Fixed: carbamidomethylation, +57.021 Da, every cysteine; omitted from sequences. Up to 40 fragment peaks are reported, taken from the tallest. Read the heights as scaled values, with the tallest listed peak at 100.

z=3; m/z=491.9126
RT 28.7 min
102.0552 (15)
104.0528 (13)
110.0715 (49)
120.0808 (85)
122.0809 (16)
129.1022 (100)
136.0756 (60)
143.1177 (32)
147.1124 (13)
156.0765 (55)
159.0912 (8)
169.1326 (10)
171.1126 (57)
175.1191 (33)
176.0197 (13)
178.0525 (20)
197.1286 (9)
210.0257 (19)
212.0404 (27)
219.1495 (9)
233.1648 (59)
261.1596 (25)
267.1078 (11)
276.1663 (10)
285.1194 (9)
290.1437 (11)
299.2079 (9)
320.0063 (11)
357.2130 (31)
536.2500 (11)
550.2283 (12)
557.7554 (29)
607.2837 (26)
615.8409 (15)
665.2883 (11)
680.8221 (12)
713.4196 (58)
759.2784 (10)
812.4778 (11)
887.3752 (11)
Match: IFVGGIKEDTEEH
Posterior probability: 0.50
Also possible: LFVGGIKEDTEEH (prob. 0.50)
Observed mass: 1472.716 Da
Peak labels, assuming the first:
120.0808 imm. F
233.1648 a2
156.0765 y1
110.0715 imm. H
557.7554 y10(2+)
607.2837 y11(2+)
261.1596 b2
102.0552 imm. E
680.8221 y12(2+)
887.3752 y7
267.1078 y2-H2O
759.2784 y6
299.2079 int(GIK)
285.1194 y2

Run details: The biological material was derived from Homo sapiens. Cleaved with trypsin.